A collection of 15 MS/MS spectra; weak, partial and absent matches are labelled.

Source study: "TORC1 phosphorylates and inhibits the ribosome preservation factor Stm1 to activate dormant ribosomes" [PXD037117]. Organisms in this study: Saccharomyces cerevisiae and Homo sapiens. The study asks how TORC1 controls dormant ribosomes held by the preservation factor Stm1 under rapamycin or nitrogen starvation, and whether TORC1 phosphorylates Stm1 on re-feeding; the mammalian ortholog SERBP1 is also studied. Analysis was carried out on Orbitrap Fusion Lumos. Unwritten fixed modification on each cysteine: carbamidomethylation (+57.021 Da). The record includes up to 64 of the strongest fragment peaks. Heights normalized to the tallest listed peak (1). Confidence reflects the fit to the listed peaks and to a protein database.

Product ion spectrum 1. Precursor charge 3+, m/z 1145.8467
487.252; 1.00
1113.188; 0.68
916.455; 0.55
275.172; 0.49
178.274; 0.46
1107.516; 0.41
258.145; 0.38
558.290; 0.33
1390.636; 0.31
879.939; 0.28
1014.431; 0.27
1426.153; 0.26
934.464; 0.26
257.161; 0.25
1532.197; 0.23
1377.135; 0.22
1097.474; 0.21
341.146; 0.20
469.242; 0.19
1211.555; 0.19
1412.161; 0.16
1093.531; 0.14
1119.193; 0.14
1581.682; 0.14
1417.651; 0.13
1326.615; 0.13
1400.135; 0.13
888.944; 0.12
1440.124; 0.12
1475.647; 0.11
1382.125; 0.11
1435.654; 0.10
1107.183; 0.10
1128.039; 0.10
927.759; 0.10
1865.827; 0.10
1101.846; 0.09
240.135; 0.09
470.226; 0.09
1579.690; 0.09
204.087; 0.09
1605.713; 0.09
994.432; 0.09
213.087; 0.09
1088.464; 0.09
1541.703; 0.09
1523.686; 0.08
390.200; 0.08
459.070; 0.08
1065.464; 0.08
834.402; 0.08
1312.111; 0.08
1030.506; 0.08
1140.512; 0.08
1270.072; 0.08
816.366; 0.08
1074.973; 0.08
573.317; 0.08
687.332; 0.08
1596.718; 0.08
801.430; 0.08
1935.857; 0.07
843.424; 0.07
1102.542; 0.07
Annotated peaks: no assignments
Candidate peptides: not identified
Neutral mass: 3434.518 Da

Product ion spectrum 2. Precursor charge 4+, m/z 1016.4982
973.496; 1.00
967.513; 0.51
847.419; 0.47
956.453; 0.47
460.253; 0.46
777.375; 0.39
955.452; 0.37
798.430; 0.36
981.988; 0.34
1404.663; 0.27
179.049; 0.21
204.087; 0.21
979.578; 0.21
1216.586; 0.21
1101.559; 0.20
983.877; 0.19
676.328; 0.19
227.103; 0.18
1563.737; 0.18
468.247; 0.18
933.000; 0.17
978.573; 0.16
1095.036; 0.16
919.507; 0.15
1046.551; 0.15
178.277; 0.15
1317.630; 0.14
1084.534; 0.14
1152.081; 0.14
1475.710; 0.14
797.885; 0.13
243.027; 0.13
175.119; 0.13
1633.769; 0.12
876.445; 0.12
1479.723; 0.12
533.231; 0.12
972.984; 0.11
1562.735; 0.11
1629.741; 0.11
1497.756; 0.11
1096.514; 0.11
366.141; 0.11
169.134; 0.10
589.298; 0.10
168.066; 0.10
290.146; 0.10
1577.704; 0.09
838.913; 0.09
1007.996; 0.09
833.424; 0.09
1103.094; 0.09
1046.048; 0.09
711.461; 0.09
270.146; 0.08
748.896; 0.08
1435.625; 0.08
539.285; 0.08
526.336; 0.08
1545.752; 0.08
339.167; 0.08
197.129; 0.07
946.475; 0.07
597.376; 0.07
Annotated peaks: 175.119 y1 +R | 460.253 y4 +PTS | 589.298 y5 +E | 676.328 y6 +S | 777.375 y7 +T | 876.445 y8 +V | 973.496 y9 +P | 1101.559 y10 +Q | 1216.586 y11 +D | 1317.630 y12 +T | 1404.663 y13 +S | 1475.710 y14 +A | 1562.735 y15 +S | 1633.769 y16 +A | 797.885 b14²⁺ | 847.419 b15²⁺ +V | 946.475 b17²⁺ +PT | 981.988 b18²⁺ +A | 1095.036 b20²⁺ +PE | 1545.752 b29²⁺ | 1084.534 y10-NH3 | 748.896 b14-H3PO4²⁺ | 798.430 b15-H3PO4²⁺ | 838.913 b15-NH3²⁺ | 933.000 b18-H3PO4²⁺ | 972.984 b18-H2O²⁺ | 1046.048 b20-H3PO4²⁺ | 169.134 internal VP-CO | 197.129 internal VP | 227.103 internal PE | 270.146 internal PTA | 468.247 internal PELQ | 539.285 internal PELQA | 1046.551 b20-H3PO4²⁺ M+1 | 1563.737 y15 M+1
Candidate peptides:
1. GRTDRSSVKT(+79.97)PETVVPTAPELQASASTDQPVTSEPTSR (tentative)
2. GRTDRSS(+79.97)VKTPETVVPTAPELQASASTDQPVTSEPTSR (doubtful)
3. GRTDRS(+79.97)SVKTPETVVPTAPELQASASTDQPVTSEPTSR (doubtful)
4. GRT(+79.97)DRSSVKTPETVVPTAPELQASASTDQPVTSEPTSR (doubtful)
Positional isomers that this scan does not fully resolve.
Neutral mass: 4061.964 Da

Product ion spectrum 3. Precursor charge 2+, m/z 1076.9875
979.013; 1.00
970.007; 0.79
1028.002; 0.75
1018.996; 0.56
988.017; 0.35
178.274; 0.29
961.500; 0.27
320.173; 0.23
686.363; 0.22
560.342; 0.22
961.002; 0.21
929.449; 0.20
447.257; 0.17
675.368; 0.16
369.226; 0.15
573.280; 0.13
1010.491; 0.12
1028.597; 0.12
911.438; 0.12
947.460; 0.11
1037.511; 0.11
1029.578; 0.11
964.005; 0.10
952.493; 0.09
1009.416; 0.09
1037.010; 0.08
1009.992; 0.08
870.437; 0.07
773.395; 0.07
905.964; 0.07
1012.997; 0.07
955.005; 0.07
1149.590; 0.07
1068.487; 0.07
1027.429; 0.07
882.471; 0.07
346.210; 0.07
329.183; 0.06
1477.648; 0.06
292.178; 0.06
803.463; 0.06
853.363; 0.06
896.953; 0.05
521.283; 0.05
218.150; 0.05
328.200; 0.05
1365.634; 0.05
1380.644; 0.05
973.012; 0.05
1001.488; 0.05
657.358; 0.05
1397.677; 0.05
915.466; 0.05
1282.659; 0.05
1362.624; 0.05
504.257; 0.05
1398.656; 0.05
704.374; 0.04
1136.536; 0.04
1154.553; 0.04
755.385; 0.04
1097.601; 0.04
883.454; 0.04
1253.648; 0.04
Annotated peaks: 218.150 y2 +AK | 346.210 y3 +Q | 447.257 y4 +T | 560.342 y5 +L | 675.368 y6 +D | 803.463 y7 +K | 320.173 b2 +RY | 504.257 b4 +PS | 704.374 b6 +SI | 328.200 y3-H2O | 329.183 y3-NH3 | 657.358 y6-H2O | 1097.601 y10-H3PO4 | 573.280 b5-H2O | 686.363 b6-H2O | 773.395 b7-H3PO4 | 853.363 b7-H2O | 1027.429 b9-H3PO4 | 1380.644 b12-H3PO4 | 292.178 a2 | 1028.002 prec-H3PO4²⁺
Candidate peptides:
1. RYPSSIS(+79.97)SS(+79.97)PQKDLTQAK (tentative)
2. RYPSSIS(+79.97)S(+79.97)SPQKDLTQAK (doubtful)
3. RYPSS(+79.97)ISSS(+79.97)PQKDLTQAK (doubtful)
4. RYPSSISS(+79.97)S(+79.97)PQKDLTQAK (doubtful)
Positional isomers that this scan does not fully resolve.
Neutral mass: 2151.960 Da

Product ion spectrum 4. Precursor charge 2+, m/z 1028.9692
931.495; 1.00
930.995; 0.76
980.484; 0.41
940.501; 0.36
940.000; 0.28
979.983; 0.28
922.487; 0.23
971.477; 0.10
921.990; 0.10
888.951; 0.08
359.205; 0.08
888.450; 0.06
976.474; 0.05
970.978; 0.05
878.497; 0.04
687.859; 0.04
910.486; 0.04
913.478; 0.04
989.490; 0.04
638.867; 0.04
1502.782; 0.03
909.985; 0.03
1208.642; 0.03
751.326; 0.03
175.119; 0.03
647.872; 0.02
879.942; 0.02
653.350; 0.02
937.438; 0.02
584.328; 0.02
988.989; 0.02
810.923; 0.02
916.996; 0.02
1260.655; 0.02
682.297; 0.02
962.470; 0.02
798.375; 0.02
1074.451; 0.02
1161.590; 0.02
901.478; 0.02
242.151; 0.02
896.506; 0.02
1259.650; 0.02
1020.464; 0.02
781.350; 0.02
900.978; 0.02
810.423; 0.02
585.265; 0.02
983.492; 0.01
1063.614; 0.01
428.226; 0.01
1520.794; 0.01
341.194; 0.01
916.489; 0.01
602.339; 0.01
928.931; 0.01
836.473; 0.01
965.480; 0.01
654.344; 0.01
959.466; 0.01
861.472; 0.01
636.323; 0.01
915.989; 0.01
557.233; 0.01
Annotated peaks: no assignments
Candidate peptides: no peptide assigned
Neutral mass: 2055.924 Da

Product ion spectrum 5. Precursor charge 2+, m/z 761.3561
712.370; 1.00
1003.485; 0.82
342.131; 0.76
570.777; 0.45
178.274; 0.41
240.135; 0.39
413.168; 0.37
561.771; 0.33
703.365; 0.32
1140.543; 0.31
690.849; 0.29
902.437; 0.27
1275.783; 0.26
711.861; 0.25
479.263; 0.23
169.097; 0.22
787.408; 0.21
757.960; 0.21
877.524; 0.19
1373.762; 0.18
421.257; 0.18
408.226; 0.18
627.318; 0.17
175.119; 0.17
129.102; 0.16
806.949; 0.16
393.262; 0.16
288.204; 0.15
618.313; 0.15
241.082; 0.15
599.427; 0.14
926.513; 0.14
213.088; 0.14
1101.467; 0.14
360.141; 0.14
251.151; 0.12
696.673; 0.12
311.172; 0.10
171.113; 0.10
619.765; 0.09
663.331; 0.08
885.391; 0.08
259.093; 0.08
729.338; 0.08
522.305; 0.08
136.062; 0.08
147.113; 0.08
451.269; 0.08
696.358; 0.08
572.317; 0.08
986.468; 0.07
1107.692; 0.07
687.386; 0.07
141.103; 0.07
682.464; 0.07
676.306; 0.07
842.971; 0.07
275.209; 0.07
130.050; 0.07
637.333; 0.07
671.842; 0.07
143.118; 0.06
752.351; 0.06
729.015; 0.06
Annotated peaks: 175.119 y1 +R | 288.204 y2 +L | 885.391 y7 | 1101.467 y9 +TD | 619.765 y10²⁺ +H | 676.306 y11²⁺ +L | 171.113 b2 +GI | 421.257 b4 +LH | 522.305 b5 +T | 637.333 b6 +D | 572.317 y5-H3PO4 | 787.408 y7-H3PO4 | 902.437 y8-H3PO4 | 1003.485 y9-H3PO4 | 1140.543 y10-H3PO4 | 570.777 y10-H3PO4²⁺ | 627.318 y11-H3PO4²⁺ | 143.118 a2 | 393.262 a4 | 712.370 prec-H3PO4²⁺ | 752.351 prec-H2O²⁺
Candidate peptides:
1. GILHTDSQSQS(+79.97)LR (tentative)
2. GILHTDSQS(+79.97)QSLR (doubtful)
3. GILHTDS(+79.97)QSQSLR (doubtful)
Positional isomers that this scan does not fully resolve.
Neutral mass: 1520.698 Da

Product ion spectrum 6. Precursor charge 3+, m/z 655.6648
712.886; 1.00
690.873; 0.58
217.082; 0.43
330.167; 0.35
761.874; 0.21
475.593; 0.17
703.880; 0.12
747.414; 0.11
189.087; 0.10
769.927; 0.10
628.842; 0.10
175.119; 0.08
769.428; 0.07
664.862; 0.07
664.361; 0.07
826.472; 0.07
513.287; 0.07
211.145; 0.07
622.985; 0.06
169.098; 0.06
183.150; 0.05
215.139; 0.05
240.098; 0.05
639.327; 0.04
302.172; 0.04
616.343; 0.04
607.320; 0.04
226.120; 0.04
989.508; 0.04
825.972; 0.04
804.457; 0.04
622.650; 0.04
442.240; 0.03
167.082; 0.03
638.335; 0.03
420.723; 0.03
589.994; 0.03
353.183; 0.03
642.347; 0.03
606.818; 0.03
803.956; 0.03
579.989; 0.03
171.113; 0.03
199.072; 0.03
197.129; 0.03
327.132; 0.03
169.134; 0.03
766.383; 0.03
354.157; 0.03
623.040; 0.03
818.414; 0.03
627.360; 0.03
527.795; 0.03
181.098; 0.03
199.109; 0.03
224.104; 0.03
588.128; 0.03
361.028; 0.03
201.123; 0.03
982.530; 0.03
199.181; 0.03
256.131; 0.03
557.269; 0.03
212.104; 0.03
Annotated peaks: no assignments
Candidate peptides: unidentified
Neutral mass: 1963.973 Da

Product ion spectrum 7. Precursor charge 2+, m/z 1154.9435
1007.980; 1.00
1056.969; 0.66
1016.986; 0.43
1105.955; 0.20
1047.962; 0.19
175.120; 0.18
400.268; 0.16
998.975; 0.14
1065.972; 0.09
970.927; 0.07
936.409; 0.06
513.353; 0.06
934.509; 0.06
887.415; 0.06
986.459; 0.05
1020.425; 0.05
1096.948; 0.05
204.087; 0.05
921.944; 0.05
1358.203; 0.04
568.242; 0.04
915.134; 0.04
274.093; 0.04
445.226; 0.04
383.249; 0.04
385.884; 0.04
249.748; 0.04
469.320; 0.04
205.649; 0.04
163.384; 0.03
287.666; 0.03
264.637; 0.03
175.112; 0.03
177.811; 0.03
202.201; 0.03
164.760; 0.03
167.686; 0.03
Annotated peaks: no assignments
Candidate peptides: no peptide assigned
Neutral mass: 2307.872 Da

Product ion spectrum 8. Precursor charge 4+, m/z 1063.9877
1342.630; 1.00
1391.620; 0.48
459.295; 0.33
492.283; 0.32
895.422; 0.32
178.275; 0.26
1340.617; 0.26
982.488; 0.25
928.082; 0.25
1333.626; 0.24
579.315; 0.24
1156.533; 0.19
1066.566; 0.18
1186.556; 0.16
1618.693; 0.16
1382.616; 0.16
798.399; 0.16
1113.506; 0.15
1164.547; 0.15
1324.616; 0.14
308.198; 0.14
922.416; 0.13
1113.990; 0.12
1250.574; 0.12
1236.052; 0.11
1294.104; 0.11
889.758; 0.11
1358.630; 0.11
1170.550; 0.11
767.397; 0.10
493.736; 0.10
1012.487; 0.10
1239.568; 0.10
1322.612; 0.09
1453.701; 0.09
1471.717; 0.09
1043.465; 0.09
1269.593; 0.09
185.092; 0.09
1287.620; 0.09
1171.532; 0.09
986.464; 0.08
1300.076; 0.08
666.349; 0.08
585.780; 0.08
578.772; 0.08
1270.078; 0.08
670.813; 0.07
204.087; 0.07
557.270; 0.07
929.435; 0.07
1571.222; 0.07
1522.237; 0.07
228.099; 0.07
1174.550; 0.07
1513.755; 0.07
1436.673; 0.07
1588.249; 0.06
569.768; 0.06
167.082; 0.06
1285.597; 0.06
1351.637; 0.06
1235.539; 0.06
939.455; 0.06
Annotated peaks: no assignments
Candidate peptides: no reliable match
Neutral mass: 4251.922 Da

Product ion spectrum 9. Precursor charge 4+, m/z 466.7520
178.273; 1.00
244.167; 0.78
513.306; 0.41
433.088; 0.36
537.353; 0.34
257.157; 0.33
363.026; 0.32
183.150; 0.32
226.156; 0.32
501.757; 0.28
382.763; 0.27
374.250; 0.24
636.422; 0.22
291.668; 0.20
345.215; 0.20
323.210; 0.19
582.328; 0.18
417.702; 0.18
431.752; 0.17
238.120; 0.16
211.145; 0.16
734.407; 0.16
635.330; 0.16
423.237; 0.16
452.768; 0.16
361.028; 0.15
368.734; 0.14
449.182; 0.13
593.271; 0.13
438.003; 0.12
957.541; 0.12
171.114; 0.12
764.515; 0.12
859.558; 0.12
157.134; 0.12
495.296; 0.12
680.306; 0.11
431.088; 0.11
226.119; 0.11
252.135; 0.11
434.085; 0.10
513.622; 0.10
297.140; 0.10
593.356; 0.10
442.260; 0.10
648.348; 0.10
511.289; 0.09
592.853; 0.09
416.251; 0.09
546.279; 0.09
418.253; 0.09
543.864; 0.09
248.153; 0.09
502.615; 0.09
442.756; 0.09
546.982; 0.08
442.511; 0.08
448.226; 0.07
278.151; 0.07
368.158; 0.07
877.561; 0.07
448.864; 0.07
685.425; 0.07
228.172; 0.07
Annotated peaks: 244.167 y2 +PK | 345.215 y3 +T | 416.251 y4 +A | 513.306 y5 +P | 257.157 y5²⁺ | 680.306 y6 +S(+79.97) | 501.757 y9²⁺ +PPK | 546.279 y14³⁺ | 228.172 b2 +KV | 431.752 b7²⁺ | 592.853 b10²⁺ +PPK | 226.156 y2-H2O | 495.296 y5-H2O | 248.153 y5-H2O²⁺ | 582.328 y6-H3PO4 | 291.668 y6-H3PO4²⁺ | 452.768 y9-H3PO4²⁺ | 734.407 y13-H3PO4²⁺ | 211.145 b2-NH3 | 764.515 b7-H3PO4 | 382.763 b7-H3PO4²⁺ | 423.237 b7-NH3²⁺ | 543.864 b10-H3PO4²⁺ | 442.260 prec-H3PO4⁴⁺ | 323.210 internal PPK | 442.511 prec-H3PO4⁴⁺ M+1 | 442.756 prec-H3PO4⁴⁺ M+2 | 593.356 b10²⁺ M+1
Candidate peptides:
1. KVAIIRT(+79.97)PPKS(+79.97)PATPK (confident)
Modifications: phosphorylation on T7 and phosphorylation on S11
Theoretical neutral mass: 1862.9784 Da
Neutral mass: 1862.979 Da

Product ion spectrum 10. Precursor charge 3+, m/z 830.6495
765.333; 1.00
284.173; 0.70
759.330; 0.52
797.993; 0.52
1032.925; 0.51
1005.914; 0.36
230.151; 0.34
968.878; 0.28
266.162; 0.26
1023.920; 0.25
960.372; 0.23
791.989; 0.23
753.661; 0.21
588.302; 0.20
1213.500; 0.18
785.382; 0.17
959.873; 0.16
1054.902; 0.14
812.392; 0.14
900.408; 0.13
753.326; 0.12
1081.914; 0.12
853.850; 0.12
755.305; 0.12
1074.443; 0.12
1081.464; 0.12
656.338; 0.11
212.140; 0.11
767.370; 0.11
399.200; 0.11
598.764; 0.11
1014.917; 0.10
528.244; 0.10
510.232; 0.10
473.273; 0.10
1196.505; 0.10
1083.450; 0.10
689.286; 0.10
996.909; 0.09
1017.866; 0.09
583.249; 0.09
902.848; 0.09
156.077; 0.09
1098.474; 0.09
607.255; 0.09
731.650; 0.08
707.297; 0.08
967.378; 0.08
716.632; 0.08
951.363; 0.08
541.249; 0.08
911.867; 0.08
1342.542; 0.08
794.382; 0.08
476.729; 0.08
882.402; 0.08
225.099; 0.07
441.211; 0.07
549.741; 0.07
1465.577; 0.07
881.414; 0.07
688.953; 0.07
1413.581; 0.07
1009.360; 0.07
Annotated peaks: 284.173 y2 +HK | 399.200 y3 +D | 528.244 y4 +E | 656.338 y5 +K | 785.382 y6 +E | 900.408 y7 +D | 230.151 b2 +TK | 473.273 b4 +KD | 588.302 b5 +D | 812.392 b7 +SH | 266.162 y2-H2O | 510.232 y4-H2O | 767.370 y6-H2O | 882.402 y7-H2O | 1098.474 y9-H3PO4 | 549.741 y9-H3PO4²⁺ | 1213.500 y10-H3PO4 | 607.255 y10-H3PO4²⁺ | 1342.542 y11-H3PO4 | 1413.581 y12-H3PO4 | 707.297 y12-H3PO4²⁺ | 902.848 y15-H3PO4²⁺ | 1017.866 y17-H3PO4²⁺ | 1081.914 y18-H3PO4²⁺ | 212.140 b2-H2O | 794.382 b7-H2O | 881.414 b8-H3PO4 | 441.211 b8-H3PO4²⁺ | 476.729 b9-H3PO4²⁺ | 541.249 b10-H3PO4²⁺ | 598.764 b11-H3PO4²⁺ | 1054.902 b18-H3PO4²⁺ | 797.993 prec-H3PO4³⁺ | 225.099 internal SH
Candidate peptides:
1. TKKDDSHS(+79.97)AEDS(+79.97)EDEKEDHK (fairly confident)
2. TKKDDS(+79.97)HSAEDS(+79.97)EDEKEDHK (doubtful)
Positional isomers that this scan does not fully resolve.
Modifications: phosphorylation on S8 and phosphorylation on S12
Theoretical neutral mass: 2488.9269 Da
Neutral mass: 2488.927 Da

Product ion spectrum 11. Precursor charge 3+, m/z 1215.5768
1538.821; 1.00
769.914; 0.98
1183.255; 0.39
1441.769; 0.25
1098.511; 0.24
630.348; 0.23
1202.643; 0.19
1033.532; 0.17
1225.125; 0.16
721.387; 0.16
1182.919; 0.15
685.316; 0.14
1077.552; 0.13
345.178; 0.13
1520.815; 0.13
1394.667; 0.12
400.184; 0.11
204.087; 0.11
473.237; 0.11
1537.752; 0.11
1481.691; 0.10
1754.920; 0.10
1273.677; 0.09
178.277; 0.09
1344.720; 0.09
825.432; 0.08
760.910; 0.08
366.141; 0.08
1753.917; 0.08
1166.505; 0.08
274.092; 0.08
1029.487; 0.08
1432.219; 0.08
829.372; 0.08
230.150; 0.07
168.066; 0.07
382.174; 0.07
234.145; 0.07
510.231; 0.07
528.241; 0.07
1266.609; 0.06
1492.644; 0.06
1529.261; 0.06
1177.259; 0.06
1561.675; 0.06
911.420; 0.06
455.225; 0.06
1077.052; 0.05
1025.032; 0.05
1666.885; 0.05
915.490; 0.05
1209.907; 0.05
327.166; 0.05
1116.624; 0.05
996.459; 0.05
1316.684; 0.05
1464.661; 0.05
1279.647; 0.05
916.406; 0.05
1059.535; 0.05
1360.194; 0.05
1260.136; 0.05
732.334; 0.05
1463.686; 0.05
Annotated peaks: 234.145 y2 +SK | 630.348 y6 | 915.490 y8 +RE | 1202.643 y11 +SSL | 1273.677 y12 +A | 1344.720 y13 +A | 1441.769 y14 +P | 721.387 y14²⁺ | 1538.821 y15 +P | 769.914 y15²⁺ | 1666.885 y16 +Q | 1753.917 y17 +S | 1033.532 y20²⁺ +PSQ | 1077.052 y21²⁺ +S | 1225.125 y24²⁺ +PAQ | 230.150 b2 +TK | 345.178 b3 +D | 473.237 b4 +Q | 685.316 b6 +PD | 829.372 b8 +GS | 916.406 b9 +S | 1029.487 b10 +L | 1492.644 b14 | 1520.815 y15-H2O | 760.910 y15-H2O²⁺ | 825.432 y16-NH3²⁺ | 1537.752 y31-H3PO4²⁺ | 327.166 b3-H2O | 455.225 b4-H2O | 1098.511 b11-H3PO4 | 1266.609 b13-H3PO4 | 1394.667 b14-H3PO4 | 1481.691 b15-H3PO4 | 1182.919 prec-H3PO4³⁺ | 1209.907 prec-NH3³⁺ | 400.184 internal QSPS | 528.241 internal PSQSQ | 1077.552 y21²⁺ M+1 | 1183.255 prec-H3PO4³⁺ M+1 | 1754.920 y17 M+1
Candidate peptides:
1. TKDQPDGSSLS(+79.97)PAQSPSQSQPPAASSLREPGLESK (confident)
Modifications: phosphorylation on S11
Theoretical neutral mass: 3643.7003 Da
Neutral mass: 3643.709 Da

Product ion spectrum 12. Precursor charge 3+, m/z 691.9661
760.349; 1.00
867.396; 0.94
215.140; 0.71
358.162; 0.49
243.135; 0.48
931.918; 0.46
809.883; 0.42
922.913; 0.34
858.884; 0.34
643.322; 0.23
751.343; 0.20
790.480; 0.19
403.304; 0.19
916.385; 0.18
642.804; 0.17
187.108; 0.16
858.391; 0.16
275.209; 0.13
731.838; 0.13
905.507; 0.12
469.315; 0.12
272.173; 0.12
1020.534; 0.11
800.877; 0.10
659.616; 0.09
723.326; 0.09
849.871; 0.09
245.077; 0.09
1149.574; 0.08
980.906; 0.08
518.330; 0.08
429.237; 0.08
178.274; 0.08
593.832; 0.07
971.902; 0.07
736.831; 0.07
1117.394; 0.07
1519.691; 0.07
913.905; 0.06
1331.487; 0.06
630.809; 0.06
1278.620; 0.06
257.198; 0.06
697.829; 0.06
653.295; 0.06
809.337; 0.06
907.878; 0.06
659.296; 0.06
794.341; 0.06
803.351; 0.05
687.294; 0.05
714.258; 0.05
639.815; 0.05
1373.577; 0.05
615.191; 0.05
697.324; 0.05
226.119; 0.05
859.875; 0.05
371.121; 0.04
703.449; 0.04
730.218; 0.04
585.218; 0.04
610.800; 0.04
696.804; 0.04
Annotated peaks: 275.209 y2 +KK | 403.304 y3 +K | 518.330 y4 +D | 703.449 y6 +GK | 790.480 y7 +S | 905.507 y8 +D | 1020.534 y9 +D | 1149.574 y10 +E | 1278.620 y11 +E | 639.815 y11²⁺ | 697.324 y12²⁺ +D | 809.337 y14²⁺ +GS(+79.97) | 916.385 y16²⁺ +DV | 980.906 y17²⁺ +E | 243.135 b2 +IE | 358.162 b3 +D | 257.198 y2-H2O | 630.809 y11-H2O²⁺ | 731.838 y13-H3PO4²⁺ | 1519.691 y14-H3PO4 | 760.349 y14-H3PO4²⁺ | 809.883 y15-H3PO4²⁺ | 849.871 y15-H2O²⁺ | 867.396 y16-H3PO4²⁺ | 907.878 y16-NH3²⁺ | 931.918 y17-H3PO4²⁺ | 971.902 y17-H2O²⁺ | 215.140 a2 | 245.077 internal ED | 697.829 y12²⁺ M+1
Candidate peptides:
1. IEDVGS(+79.97)DEEDDSGKDKKK (confident)
Modifications: phosphorylation on S6
Theoretical neutral mass: 2072.8787 Da
Neutral mass: 2072.876 Da

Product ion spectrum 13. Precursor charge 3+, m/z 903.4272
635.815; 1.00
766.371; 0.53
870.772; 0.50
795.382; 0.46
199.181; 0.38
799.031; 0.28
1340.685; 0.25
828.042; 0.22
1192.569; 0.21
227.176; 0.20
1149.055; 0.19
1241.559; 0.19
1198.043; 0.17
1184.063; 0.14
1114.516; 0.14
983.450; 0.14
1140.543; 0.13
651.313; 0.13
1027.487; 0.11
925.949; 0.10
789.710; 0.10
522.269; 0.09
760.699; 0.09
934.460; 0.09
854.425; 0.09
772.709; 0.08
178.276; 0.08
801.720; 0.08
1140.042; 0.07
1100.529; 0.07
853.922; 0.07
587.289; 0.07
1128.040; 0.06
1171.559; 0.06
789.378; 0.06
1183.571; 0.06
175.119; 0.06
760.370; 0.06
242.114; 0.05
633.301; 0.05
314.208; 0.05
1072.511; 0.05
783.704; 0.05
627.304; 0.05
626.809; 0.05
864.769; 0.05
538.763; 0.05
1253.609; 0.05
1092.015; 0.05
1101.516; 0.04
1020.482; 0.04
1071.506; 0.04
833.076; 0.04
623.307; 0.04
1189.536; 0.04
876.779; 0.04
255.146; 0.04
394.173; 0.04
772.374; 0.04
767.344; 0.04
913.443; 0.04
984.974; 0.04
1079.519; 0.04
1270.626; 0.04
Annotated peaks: no assignments
Candidate peptides: none found
Neutral mass: 2707.260 Da

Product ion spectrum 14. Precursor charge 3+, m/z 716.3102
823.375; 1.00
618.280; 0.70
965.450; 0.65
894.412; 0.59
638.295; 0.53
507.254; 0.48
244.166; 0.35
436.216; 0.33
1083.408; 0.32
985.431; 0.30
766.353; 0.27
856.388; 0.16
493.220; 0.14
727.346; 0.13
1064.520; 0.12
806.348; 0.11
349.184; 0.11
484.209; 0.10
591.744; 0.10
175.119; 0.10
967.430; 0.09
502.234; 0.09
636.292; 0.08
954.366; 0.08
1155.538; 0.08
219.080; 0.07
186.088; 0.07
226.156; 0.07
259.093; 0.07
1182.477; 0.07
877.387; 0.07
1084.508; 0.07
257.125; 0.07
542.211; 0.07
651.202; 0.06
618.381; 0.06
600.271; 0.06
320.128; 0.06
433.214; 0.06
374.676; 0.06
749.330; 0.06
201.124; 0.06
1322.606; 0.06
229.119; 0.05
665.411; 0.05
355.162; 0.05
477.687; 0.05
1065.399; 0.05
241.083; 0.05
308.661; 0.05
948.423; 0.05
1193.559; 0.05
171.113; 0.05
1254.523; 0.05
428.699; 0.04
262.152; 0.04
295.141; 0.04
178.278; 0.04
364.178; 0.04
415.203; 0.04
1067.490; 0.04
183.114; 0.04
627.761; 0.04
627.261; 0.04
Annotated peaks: 175.119 y1 +R | 262.152 y2 +S | 349.184 y3 +S | 436.216 y4 +S | 507.254 y5 +A | 638.295 y6 +M | 766.353 y7 +Q | 823.375 y8 +G | 894.412 y9 +A | 965.450 y10 +A | 1064.520 y11 +V | 1193.559 y12 +E | 1322.606 y13 +E | 219.080 b2 +AM(+15.99) | 320.128 b3 +T | 433.214 b4 +L | 954.366 b8 | 1083.408 b9 +E | 1182.477 b10 +V | 749.330 y7-NH3 | 374.676 y7-H2O²⁺ | 806.348 y8-NH3 | 877.387 y9-NH3 | 948.423 y10-NH3 | 415.203 b4-H2O | 502.234 b5-H3PO4 | 727.346 b7-H3PO4 | 856.388 b8-H3PO4 | 985.431 b9-H3PO4 | 1065.399 b9-H2O | 1084.508 b10-H3PO4 | 1155.538 b11-H3PO4 | 171.113 internal VA | 186.088 internal GQ | 201.124 internal EV-CO | 229.119 internal EV | 241.083 internal EE-H2O | 257.125 internal AGQ | 259.093 internal EE | 355.162 internal PQE | 484.209 internal PQEE
Candidate peptides:
1. AM(+15.99)TLS(+79.97)PQEEVAAGQMASSSR (confident)
Modifications: oxidation on M2 and phosphorylation on S5
Theoretical neutral mass: 2145.9072 Da
Neutral mass: 2145.909 Da

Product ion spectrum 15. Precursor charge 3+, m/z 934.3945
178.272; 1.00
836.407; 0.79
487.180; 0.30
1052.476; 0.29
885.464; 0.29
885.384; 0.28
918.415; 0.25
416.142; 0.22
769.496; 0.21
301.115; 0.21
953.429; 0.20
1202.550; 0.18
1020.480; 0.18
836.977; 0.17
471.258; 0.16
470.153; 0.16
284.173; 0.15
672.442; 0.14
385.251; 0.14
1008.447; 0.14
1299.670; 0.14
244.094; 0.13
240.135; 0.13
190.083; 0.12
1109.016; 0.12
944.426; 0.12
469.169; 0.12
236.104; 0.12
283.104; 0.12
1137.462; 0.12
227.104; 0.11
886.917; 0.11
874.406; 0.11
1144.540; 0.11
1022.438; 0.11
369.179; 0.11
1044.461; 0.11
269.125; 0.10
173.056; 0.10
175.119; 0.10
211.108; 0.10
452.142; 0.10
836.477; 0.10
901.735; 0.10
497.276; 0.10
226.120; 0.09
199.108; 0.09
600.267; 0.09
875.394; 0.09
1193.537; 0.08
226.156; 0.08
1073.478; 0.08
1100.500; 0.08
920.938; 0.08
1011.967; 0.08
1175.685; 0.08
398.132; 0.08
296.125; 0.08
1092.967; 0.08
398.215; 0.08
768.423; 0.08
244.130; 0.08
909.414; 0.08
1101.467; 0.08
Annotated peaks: no assignments
Candidate peptides: unassigned
Neutral mass: 2800.162 Da